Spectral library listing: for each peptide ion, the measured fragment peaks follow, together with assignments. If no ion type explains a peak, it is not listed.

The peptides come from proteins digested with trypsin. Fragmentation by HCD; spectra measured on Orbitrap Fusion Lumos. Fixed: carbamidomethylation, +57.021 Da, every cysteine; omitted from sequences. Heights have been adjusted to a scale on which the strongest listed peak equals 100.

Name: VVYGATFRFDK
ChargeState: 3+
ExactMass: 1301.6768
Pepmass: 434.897
        Mass         Int.   assignment
     120.080            6       imm(F)
     129.101           26       y1-H2O
     130.085           10       y1-NH3
     136.075          100       imm(Y)
     147.112           17           y1
     171.148           57           a2
     193.096           14   int. YG-CO
     199.143           11           b2
     221.091           41      int. YG
     235.142           14   int. VY-CO
     262.138            3           y2
     263.137            3      int. VY
     292.128            6     int. YGA
     320.158            3     int. VYG
     407.214            6         y6^2
     409.206            7           y3
     442.732            7         y7^2
     443.233            8 y7^2 isotope
     462.237            7     y8-H2O^2
     471.243           16         y8^2
     552.776           12         y9^2
     565.304            7           y4
     566.268            6    int. FRFD
     695.349            6       y5-NH3
     712.374           20           y5
     813.415           28           y6
     884.456           20           y7
     923.469            9       y8-H2O
     924.456            8       y8-NH3
     941.479           88           y8
    1104.542            5           y9
    1105.541            6   y9 isotope
Probability: 99%